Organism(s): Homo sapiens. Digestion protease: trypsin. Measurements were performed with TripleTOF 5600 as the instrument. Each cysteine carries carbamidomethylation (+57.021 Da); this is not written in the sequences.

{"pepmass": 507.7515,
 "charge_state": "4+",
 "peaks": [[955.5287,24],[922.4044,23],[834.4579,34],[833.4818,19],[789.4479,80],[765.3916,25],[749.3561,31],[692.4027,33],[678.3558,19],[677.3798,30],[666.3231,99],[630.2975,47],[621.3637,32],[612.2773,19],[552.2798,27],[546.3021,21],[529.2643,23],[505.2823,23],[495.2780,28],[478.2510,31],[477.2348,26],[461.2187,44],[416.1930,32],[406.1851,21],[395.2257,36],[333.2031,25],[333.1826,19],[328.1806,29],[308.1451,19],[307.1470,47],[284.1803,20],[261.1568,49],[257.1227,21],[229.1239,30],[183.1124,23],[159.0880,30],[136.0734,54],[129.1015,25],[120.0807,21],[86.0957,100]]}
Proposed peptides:
  EVWNTYELDLVNYQNK (0.90)
Modifications: none; Precursor error: +6.5 ppm; Share of listed intensity explained: 27%; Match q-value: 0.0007; Protein match: Cytoplasmic dynein 1 heavy chain 1 (DYNC1H1, Q14204); Organism: Homo sapiens; Residues the ladder does not order: E1-E7, L8-L10, Y13-Q14, N15-K16
Peaks accounted for:
L/I immonium	86.0957
y5	666.3231
y2	261.1568
y4	552.2798
y1-H2O	129.1015
y6	765.3916
b7	922.4044
b5-H2O	612.2773